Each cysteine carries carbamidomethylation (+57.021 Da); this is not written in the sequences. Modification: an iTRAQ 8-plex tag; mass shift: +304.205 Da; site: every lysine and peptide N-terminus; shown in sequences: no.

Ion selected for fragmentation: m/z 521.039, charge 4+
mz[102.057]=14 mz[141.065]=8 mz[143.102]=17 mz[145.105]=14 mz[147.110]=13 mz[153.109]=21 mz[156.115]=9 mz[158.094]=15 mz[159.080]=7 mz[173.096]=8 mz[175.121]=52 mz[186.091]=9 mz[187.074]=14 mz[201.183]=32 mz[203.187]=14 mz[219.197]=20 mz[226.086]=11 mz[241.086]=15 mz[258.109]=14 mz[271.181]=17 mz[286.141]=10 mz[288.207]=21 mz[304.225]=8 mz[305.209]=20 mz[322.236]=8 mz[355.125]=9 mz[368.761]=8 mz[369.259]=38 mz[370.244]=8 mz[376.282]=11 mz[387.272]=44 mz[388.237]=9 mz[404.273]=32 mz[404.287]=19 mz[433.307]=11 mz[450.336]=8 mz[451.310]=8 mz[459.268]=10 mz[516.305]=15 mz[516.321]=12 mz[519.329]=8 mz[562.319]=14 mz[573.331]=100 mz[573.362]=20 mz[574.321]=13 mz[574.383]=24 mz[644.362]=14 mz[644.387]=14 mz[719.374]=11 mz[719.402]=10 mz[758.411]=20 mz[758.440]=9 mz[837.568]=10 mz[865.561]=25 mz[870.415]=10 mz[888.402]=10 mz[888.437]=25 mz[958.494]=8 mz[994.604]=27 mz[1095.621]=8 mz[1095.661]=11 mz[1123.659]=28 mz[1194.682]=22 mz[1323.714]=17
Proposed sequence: KQEEAENAGEVLR
Assignment confidence: 99%
Modifications: only the fixed ones
Formula: C74[13C]14H149N25[15N]2O30
Calculated monoisotopic mass: 2080.1374 Da
Explained intensity: 51%
Ion assignments: y1-NH3+ 158.094 | y1+ 175.121 | int(QE) 258.109 | y2-NH3+ 271.181 | int(GEV) 286.141 | y2+ 288.207 | cleaved tag 305.209 | b1++ 369.259 | y3-NH3+ 370.244 | y3+ 387.272 | y4+ 516.321 | y5+ 573.331 | y6+ 644.362 | b7++ 719.402 | y7+ 758.411 | a2+ 837.568 | b2+ 865.561 | y8-NH3+ 870.415 | y9+ 958.494 | b3+ 994.604 | a4+ 1095.661 | b4+ 1123.659 | b5+ 1194.682 | b6+ 1323.714

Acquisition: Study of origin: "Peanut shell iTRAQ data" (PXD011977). Taxonomy: Arachis hypogaea. Conditions of this sample: run type: fraction series; material: shell; extract: high-pH reversed-phase peptide fraction; itraq channels: mixed treatment conditions. The proteins had been digested by trypsin. Mass spectrometer: TripleTOF 5600.